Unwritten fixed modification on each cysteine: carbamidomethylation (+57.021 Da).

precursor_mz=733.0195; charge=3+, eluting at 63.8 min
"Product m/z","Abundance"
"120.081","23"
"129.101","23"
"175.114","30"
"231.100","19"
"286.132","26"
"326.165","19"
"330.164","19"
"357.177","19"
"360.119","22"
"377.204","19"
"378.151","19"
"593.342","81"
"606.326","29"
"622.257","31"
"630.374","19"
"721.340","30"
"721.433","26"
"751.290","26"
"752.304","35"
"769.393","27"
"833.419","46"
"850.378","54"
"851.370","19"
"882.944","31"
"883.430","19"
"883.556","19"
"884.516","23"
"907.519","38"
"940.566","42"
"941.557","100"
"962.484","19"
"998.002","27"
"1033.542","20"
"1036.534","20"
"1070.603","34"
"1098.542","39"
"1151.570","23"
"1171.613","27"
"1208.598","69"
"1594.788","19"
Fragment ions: 593.342 is y5 | 1208.598 is y10 | 833.419 is y15²⁺ | 907.519 is y7 | 882.944 is y16²⁺ | 998.002 is y18²⁺ | 721.433 is y6 | 1151.570 is y9 | 357.177 is int. VAAD | 330.164 is int. TEV | 1594.788 is y14
Suggested sequence: MATEVAADSLGDEWKGYVVR - very likely, 90%
Elemental formula: C96H149N25O32S; Cleavages seen: 9 of 19; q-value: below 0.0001; Precursor neutral mass: 2196.037 Da; Order not shown by the fragments: M1-A2, T3-E4, A7-L10, D12-E13, G16-R20

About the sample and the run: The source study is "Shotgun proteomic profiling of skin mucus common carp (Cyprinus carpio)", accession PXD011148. The sample analysed here came from Cyprinus carpio. Conditions of this sample: material: skin mucus; treatment: Ichthyophthirius multifiliis exposure by cohabitation; time: 9 days post-exposure; group: exposed 9 days. The digesting enzyme was trypsin. Analysis was carried out on TripleTOF 5600.